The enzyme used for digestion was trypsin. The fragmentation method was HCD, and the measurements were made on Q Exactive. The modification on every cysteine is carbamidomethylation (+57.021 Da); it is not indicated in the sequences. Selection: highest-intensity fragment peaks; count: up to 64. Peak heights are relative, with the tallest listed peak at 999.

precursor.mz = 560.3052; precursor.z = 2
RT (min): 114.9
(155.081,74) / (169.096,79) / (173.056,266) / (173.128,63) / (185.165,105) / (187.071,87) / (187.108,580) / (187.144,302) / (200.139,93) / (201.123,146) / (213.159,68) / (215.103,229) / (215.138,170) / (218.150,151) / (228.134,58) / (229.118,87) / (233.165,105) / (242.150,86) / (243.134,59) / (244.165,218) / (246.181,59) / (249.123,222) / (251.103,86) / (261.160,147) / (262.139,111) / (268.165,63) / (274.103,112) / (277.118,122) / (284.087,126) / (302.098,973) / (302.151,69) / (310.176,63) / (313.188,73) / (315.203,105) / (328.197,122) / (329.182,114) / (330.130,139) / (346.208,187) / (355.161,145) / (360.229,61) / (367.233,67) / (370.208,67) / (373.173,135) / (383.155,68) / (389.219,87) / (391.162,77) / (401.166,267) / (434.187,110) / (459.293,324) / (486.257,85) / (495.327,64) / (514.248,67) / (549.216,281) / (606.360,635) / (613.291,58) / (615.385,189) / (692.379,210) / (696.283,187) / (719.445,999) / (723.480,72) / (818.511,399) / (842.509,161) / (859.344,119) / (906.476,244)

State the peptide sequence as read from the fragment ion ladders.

The uncharged mass of the precursor at m/z 560.3052 (2+) is 1118.596 Da.

y series (read from the C-terminus; start 19.018, water plus a proton):
y2 218.150: +199.132 = a gap that may be A + K (this step gives no order)
y3 346.208: +128.058 = Q
y4 459.293: +113.085 = L/I
y5 606.360: +147.067 = F
y6 719.445: +113.085 = L/I
y7 818.511: +99.066 = V
From the end of the y ladder to the whole peptide (MH+): 301.09 = a gap that may be D + W (this step gives no order)

b series | from N-terminus | start H+ (1.007):
b2 173.056: +172.049 = a gap that may be D + G (this step gives no order)
b3 302.098: +129.042 = E
b4 401.166: +99.068 = V
b5 514.248: +113.082 = L/I

What the steps support is <172.049>EVLFLQ<199.132>; they leave the rest open. L is written for L/I.

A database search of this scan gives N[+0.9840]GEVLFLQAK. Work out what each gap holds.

The gap of 172.049 is N[+0.9840]G, calculated 172.048.
The gap of 199.132 is AK, calculated 199.132.
Peptide mass: 1118.597 Da (calculated).

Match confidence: almost certain
Fragment annotation: 218.150 is y2, 346.208 is y3, 459.293 is y4, 606.360 is y5, 719.445 is y6, 360.229 is y6(2+), 818.511 is y7, 173.056 is b2, 302.098 is b3, 401.166 is b4, 514.248 is b5, 200.139 is y2-H2O, 201.123 is y2-NH3, 328.197 is y3-H2O, 329.182 is y3-NH3, 284.087 is b3-H2O, 383.155 is b4-H2O, 274.103 is a3, 373.173 is a4, 486.257 is a5, 185.165 is int VL-CO, 187.071 is int GE, 213.159 is int VL, 229.118 is int EV, 233.165 is int LF-CO, 242.150 is int LQ, 261.160 is int LF, 313.188 is int LQA, 389.219 is int FLQ